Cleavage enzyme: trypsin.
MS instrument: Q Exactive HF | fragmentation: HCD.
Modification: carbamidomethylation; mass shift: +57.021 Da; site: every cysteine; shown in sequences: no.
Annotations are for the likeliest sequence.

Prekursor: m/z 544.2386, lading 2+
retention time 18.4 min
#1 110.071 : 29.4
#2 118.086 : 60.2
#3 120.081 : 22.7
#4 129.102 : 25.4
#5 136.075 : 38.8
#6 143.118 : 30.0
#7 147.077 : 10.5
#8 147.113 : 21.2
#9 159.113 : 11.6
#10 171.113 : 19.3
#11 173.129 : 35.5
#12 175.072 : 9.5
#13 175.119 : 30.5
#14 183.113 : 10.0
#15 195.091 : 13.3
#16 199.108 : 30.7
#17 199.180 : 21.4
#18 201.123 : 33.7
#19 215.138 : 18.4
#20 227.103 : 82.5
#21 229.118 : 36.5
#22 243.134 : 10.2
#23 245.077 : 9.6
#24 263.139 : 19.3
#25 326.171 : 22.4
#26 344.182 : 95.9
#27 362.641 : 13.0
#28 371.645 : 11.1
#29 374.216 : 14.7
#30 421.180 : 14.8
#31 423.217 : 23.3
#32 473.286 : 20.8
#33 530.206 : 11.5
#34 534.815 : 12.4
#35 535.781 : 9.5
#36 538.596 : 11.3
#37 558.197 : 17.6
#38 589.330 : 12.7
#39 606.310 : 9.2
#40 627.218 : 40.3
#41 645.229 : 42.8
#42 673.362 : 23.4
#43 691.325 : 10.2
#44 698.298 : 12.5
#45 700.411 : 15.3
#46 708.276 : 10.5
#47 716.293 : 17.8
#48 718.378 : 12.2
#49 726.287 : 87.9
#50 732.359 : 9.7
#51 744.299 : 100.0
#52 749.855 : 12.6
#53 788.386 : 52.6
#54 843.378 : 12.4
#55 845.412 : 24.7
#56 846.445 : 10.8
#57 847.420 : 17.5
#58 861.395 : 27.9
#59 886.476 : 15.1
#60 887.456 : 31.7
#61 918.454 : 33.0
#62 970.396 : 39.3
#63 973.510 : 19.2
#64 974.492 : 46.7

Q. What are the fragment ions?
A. 118.086 -> y(1) +V | 344.182 -> y(3) +PE | 175.072 -> b(2) +SS | 558.197 -> b(5) +MDH | 645.229 -> b(6) +S | 744.299 -> b(7) +V | 421.180 -> b(8)^2 +P | 970.396 -> b(9) +E | 229.118 -> y(2)-H2O | 326.171 -> y(3)-H2O | 627.218 -> b(6)-H2O | 726.287 -> b(7)-H2O | 147.077 -> a(2) | 530.206 -> a(5) | 110.071 -> imm(H)

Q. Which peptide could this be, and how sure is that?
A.
* SSMDHSVPEV - confident, 99%
Likely also present: LSVDEAVAQR (2+), giving 175.119 -> y(1) | 201.123 -> b(2) | 374.216 -> y(3) | 473.286 -> y(4) | 673.362 -> y(6) | 788.386 -> y(7) | 887.456 -> y(8) | 974.492 -> y(9)